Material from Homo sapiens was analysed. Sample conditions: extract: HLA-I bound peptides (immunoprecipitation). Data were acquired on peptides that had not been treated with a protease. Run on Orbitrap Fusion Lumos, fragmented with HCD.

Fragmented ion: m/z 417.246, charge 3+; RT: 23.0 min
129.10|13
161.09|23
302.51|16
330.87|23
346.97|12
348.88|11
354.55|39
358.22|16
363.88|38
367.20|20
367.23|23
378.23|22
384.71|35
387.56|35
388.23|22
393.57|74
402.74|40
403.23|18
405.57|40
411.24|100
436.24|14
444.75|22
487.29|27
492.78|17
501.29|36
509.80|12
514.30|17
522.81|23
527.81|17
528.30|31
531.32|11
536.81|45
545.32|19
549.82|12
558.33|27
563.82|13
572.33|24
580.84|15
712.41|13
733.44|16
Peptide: QPRRPRNLAAA
Estimated confidence: high
PTMs: none
Formula: C52H92N22O14
Bonds covered: 4 of 10
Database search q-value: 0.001
Protein: Solute carrier family 25 member 3 (SLC25A3, Q00325)
Residues: 39-49
Precursor neutral mass: 1248.716 Da
What each peak is: 161.09 is y2, 411.24 is precursor-H2O+++, 444.75 is b7-NH3++, 501.29 is b8-NH3++, 509.80 is b8++, 536.81 is b9-NH3++, 545.32 is b9++, 572.33 is b10-NH3++, 580.84 is b10++, 712.41 is y7